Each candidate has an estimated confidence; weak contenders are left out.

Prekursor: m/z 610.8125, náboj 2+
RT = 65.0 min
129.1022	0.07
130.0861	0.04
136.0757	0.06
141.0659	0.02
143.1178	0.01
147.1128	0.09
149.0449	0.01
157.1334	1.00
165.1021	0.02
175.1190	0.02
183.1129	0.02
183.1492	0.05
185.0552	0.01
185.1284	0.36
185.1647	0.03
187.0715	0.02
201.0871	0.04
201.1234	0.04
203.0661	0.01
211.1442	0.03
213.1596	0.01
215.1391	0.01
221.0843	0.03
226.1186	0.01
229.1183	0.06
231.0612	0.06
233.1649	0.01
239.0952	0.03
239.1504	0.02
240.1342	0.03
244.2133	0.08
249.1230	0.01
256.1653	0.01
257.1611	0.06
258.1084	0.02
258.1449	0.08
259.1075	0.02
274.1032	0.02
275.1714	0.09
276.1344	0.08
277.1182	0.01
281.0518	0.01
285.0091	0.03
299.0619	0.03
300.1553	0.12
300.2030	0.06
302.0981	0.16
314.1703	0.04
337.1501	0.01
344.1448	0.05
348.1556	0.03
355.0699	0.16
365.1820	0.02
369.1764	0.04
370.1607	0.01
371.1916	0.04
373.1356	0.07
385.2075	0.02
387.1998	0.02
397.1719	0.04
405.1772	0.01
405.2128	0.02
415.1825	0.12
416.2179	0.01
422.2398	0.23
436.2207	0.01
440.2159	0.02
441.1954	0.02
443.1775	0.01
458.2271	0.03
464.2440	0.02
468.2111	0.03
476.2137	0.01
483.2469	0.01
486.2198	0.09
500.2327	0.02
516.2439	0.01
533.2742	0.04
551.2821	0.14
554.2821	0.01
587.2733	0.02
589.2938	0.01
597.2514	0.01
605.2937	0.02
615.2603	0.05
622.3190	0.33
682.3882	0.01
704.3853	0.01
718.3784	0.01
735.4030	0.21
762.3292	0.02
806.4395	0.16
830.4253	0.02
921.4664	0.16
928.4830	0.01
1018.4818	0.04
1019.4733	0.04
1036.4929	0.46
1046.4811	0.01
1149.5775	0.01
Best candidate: ALDDALAEFQK
Probability correct: 0.99
Competing matches: none close
Chemical formula: C54H85N13O19 | Monoisotopic mass: 1219.6085 Da | Precursor error: +1.6 ppm | Intensity explained: 78% | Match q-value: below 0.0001 | Observed mass: 1219.610 Da
Annotation:
| m/z | ion |
|---|---|
| 129.1022 | y1-18 |
| 130.0861 | y1-17 |
| 147.1128 | y1 |
| 157.1334 | a2 |
| 185.1284 | b2 |
| 187.0715 | internal DA |
| 201.0871 | internal AE |
| 201.1234 | internal LD-28 |
| 203.0661 | internal DD-28 |
| 229.1183 | internal LD |
| 231.0612 | internal DD |
| 249.1230 | internal EF-28 |
| 256.1653 | internal ALA |
| 257.1611 | y2-18 |
| 258.1449 | y2-17 |
| 259.1075 | internal EF-18 |
| 275.1714 | y2 |
| 276.1344 | internal FQ |
| 277.1182 | internal EF |
| 300.1553 | b3 |
| 302.0981 | internal DDA |
| 314.1703 | internal LAE |
| 344.1448 | internal LDD |
| 348.1556 | internal AEF |
| 371.1916 | internal DALA |
| 385.2075 | internal ALAE |
| 397.1719 | b4-18 |
| 405.1772 | internal EFQ |
| 405.2128 | y3-17 |
| 415.1825 | b4 |
| 422.2398 | y3 |
| 458.2271 | a5 |
| 468.2111 | b5-18 |
| 476.2137 | internal AEFQ |
| 486.2198 | b5 |
| 533.2742 | y4-18 |
| 551.2821 | y4 |
| 605.2937 | y5-17 |
| 622.3190 | y5 |
| 718.3784 | y6-17 |
| 735.4030 | y6 |
| 806.4395 | y7 |
| 921.4664 | y8 |
| 1018.4818 | y9-18 |
| 1019.4733 | y9-17 |
| 1036.4929 | y9 |
| 1149.5775 | y10 |

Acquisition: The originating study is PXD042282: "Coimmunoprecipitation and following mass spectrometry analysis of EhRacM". The sample comes from Entamoeba histolytica HM-1:IMSS. Sample conditions: strain: HM-1:IMSS; material: trophozoites; genotype: HA-EhRacM overexpression; treatment: DSP crosslinking; medium: BIS medium; extract: anti-HA co-immunoprecipitation eluate. The protease here was trypsin. Measured on Orbitrap Fusion Lumos.